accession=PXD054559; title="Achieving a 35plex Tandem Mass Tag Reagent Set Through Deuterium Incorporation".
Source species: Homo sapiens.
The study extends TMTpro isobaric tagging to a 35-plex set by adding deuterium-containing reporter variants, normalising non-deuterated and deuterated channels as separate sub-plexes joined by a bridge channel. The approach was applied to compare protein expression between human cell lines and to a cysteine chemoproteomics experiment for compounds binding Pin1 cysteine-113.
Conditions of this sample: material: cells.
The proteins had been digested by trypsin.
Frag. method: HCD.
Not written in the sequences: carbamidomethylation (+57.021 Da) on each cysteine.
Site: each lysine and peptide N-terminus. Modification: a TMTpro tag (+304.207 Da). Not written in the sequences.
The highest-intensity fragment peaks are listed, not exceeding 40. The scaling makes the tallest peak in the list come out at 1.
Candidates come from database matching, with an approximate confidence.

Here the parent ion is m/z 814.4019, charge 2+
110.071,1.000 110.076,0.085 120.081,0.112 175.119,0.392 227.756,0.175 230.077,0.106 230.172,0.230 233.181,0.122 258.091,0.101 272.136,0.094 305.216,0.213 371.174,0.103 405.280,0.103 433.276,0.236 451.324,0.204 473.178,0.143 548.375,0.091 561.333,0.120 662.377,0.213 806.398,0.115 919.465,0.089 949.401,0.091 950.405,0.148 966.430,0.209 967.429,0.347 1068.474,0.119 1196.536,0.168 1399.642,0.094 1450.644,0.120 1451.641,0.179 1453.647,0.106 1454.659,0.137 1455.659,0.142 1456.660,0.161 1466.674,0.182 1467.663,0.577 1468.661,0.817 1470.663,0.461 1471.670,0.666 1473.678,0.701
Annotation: 120.081 = Imm-F, 175.119 = y1, 272.136 = y2-NH3, 305.216 = whole tag, 405.280 = a1, 433.276 = b1, 561.333 = b2, 662.377 = b3, 919.465 = b5, 949.401 = y7-NH3, 966.430 = y7
First choice: QQTPCLFCNR
P(correct): 0.99
Chemical formula: C62[13C]7H111N19[15N]2O20S2
Precursor mass error: -2.4 ppm
Matched intensity: 20%
Cleavages seen: 5 of 9
Protein: Protein arginine N-methyltransferase 3 (PRMT3, O60678)
Residues: 46-55
Neutral mass: 1626.789 Da
Order not shown by the fragments: P4-C5, L6-N9